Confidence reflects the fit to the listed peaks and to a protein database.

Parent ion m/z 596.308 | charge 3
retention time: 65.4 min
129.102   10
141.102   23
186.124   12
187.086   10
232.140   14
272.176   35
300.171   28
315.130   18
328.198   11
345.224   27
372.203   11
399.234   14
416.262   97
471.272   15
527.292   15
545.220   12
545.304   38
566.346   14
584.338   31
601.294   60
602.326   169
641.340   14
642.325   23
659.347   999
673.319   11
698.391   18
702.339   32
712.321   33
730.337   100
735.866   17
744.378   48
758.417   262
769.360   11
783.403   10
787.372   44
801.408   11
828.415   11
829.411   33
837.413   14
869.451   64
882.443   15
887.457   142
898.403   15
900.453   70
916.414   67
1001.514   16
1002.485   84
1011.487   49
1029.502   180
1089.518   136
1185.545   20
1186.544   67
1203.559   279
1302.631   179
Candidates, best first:
#1 LWGKVNSDEVGGEALGR 99%
Formula: C77H123N23O26 | Monoisotopic mass: 1785.9010 Da | Bond coverage: 14 of 16 | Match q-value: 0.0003 | Neutral mass: 1785.902 Da | Stretches of unproven order: G3-K4, G16-R17
Explained peaks:
| m/z | ion |
|---|---|
| 186.124 | internal-GK |
| 232.140 | y2+ |
| 272.176 | a2+ |
| 300.171 | b2+ |
| 315.130 | internal-GGEA |
| 328.198 | y3-NH3+ |
| 345.224 | y3+ |
| 372.203 | internal-WGK |
| 399.234 | y4-NH3+ |
| 416.262 | y4+ |
| 471.272 | internal-WGKV |
| 527.292 | y5-H2O+ |
| 545.304 | y5+ |
| 566.346 | b5-H2O+ |
| 602.326 | y6+ |
| 641.340 | y7-H2O+ |
| 642.325 | y7-NH3+ |
| 659.347 | y7+ |
| 735.866 | y15-NH3++ |
| 744.378 | y15++ |
| 758.417 | y8+ |
| 828.415 | y16-H2O++ |
| 837.413 | y16++ |
| 869.451 | y9-H2O+ |
| 882.443 | b8-H2O+ |
| 887.457 | y9+ |
| 900.453 | b8+ |
| 1002.485 | y10+ |
| 1011.487 | b9-H2O+ |
| 1029.502 | b9+ |
| 1089.518 | y11+ |
| 1185.545 | y12-H2O+ |
| 1186.544 | y12-NH3+ |
| 1203.559 | y12+ |
| 1302.631 | y13+ |

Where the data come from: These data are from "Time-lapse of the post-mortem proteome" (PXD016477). Sample from Mus musculus. The sample: strain: CBB6F1; material: mandible (dentary); genotype: wild type; treatment: post-mortem at 21 °C; time: 24 h post-mortem. Peptides were generated by digestion with trypsin. MS/MS acquired on Q Exactive.